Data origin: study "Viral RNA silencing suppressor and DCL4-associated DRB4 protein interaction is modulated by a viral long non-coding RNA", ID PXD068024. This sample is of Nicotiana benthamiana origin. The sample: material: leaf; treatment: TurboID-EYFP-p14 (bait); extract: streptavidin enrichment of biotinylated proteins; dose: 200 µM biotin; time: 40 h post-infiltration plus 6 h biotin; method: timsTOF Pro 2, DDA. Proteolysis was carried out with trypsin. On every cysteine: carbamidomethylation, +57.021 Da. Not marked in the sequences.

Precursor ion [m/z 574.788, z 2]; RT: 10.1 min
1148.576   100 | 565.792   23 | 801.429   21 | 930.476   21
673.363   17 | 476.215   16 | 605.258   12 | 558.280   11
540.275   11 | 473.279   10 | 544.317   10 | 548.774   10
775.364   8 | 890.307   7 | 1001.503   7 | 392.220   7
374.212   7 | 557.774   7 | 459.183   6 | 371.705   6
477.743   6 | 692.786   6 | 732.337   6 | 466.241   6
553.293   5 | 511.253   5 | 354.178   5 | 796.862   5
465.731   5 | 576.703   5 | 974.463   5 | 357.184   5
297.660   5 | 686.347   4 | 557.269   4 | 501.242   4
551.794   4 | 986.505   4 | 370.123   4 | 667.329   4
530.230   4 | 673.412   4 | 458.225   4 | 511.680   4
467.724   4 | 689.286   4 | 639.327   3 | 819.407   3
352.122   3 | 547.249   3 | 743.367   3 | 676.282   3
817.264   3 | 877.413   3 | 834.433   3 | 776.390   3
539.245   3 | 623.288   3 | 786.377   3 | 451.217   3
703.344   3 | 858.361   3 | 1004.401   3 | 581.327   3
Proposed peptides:
* FAEQEAVAQR - 99%
Calculated monoisotopic mass: 1147.5622 Da; Backbone bonds with an ion: 8 of 9; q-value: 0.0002
Peak annotations:
1148.576   100 "precursor" | 565.792   23 "precursor-H2O 2+" | 801.429   21 "y7" | 930.476   21 "y8"
673.363   17 "y6" | 476.215   16 "b4" | 605.258   12 "b5" | 558.280   11 "?"
540.275   11 "?" | 473.279   10 "y4" | 544.317   10 "y5" | 548.774   10 "?"
775.364   8 "b7" | 890.307   7 "?" | 1001.503   7 "y9" | 392.220   7 "?"
374.212   7 "y3" | 557.774   7 "?" | 459.183   6 "b4-NH3" | 371.705   6 "?"
477.743   6 "?" | 692.786   6 "?" | 732.337   6 "?" | 466.241   6 "?"
553.293   5 "?" | 511.253   5 "?" | 354.178   5 "?" | 796.862   5 "?"
465.731   5 "y8 2+" | 576.703   5 "?" | 974.463   5 "b9" | 357.184   5 "y3-NH3"
297.660   5 "?" | 686.347   4 "?" | 557.269   4 "?" | 501.242   4 "?"
551.794   4 "?" | 986.505   4 "?" | 370.123   4 "?" | 667.329   4 "?"
530.230   4 "?" | 673.412   4 "?" | 458.225   4 "?" | 511.680   4 "?"
467.724   4 "?" | 689.286   4 "?" | 639.327   3 "?" | 819.407   3 "?"
352.122   3 "?" | 547.249   3 "?" | 743.367   3 "?" | 676.282   3 "b6"
817.264   3 "?" | 877.413   3 "?" | 834.433   3 "?" | 776.390   3 "?"
539.245   3 "?" | 623.288   3 "?" | 786.377   3 "?" | 451.217   3 "?"
703.344   3 "?" | 858.361   3 "?" | 1004.401   3 "?" | 581.327   3 "?"